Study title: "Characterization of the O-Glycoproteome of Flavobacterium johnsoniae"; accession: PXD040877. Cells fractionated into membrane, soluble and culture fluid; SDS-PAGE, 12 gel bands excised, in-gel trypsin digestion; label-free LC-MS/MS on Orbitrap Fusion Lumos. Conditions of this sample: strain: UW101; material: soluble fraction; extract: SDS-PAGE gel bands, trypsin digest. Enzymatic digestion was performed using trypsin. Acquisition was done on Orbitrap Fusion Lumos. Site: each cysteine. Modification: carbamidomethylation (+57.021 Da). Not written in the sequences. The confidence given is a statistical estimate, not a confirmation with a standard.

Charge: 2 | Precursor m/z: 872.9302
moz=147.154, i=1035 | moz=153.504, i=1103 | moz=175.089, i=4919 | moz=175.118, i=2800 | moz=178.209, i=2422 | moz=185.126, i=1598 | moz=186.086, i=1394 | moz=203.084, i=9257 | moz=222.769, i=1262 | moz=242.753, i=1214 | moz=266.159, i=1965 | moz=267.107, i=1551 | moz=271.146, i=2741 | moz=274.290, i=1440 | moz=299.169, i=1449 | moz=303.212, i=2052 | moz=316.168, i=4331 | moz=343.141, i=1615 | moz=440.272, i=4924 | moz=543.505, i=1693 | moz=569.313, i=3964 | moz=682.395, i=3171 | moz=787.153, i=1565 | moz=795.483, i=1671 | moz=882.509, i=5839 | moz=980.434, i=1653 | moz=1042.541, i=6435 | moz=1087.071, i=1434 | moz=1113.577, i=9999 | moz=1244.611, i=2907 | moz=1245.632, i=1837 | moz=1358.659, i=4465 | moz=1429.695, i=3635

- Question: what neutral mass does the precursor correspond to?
  1743.846 Da, obtained as 2 × (m/z − 1.00728).

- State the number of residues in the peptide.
  It contains 15 residues.

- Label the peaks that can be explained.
  175.118 (y1 +R) | 303.212 (y2 +K) | 440.272 (y3 +H) | 569.313 (y4 +E) | 682.395 (y5 +I) | 795.483 (y6 +L) | 882.509 (y7 +S) | 1042.541 (y8 +C) | 1113.577 (y9 +A) | 1244.611 (y10 +M) | 1358.659 (y11 +N) | 1429.695 (y12 +A) | 203.084 (b2 +AM) | 316.168 (b3 +L) | 175.089 (a2) | 185.126 (int LA) | 186.086 (int AN) | 266.159 (int HK) | 267.107 (int EH) | 299.169 (int LAN)

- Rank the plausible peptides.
  AMLANMACSLIEHKR
Match probability: 0.99

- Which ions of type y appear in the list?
  y1, y2, y3, y4, y5, y6, y7, y8, y9, y10, y11 and y12.

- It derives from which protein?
  Large ribosomal subunit protein bL17 (rplQ, A5FN14), residues 19 to 33.

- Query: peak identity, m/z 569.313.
  That peak, m/z 569.313, is y4: the last 4 residues (EHKR), charge 1+.

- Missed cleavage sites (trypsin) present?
  1, located after K14.